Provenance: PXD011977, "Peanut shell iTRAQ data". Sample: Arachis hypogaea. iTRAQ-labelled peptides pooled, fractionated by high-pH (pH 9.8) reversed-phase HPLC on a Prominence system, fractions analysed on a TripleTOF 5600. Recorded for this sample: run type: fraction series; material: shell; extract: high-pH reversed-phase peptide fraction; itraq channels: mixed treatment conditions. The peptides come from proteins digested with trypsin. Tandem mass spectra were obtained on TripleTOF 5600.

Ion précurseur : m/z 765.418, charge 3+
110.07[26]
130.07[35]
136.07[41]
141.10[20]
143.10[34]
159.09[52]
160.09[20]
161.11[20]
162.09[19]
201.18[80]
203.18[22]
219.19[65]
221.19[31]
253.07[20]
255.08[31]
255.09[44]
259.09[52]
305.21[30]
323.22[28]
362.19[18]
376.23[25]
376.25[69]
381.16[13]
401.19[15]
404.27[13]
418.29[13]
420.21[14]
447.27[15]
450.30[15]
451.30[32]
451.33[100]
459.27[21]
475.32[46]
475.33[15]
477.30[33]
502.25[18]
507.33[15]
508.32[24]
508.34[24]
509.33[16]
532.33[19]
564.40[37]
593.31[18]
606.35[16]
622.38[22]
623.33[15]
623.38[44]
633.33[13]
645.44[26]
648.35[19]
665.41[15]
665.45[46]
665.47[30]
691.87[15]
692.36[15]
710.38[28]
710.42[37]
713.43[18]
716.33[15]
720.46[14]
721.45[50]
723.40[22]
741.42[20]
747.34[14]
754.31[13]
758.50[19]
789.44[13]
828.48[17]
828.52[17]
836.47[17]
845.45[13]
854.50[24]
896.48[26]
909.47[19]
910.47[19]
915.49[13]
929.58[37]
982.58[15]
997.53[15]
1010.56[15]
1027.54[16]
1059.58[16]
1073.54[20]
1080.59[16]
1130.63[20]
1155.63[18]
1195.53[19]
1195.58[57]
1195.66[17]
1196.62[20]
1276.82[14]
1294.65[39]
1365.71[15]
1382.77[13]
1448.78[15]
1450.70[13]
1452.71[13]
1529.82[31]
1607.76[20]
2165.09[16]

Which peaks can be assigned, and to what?
451.33,y1 +K(itraq8)
564.40,y2 +I
665.45,y3 +T
828.52,y4 +Y
910.47,y13++
376.25,b1 +(itraq8)-A
475.32,b2 +V
622.38,b3 +F
721.45,b4 +V
1195.58,b8
1294.65,b9 +V
982.58,y6-H2O

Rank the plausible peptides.
  (itraq8)-AVFVDEDDVATYTIK(itraq8) | confident, 99%

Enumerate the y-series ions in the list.
y1, y2, y3, y4 and y13.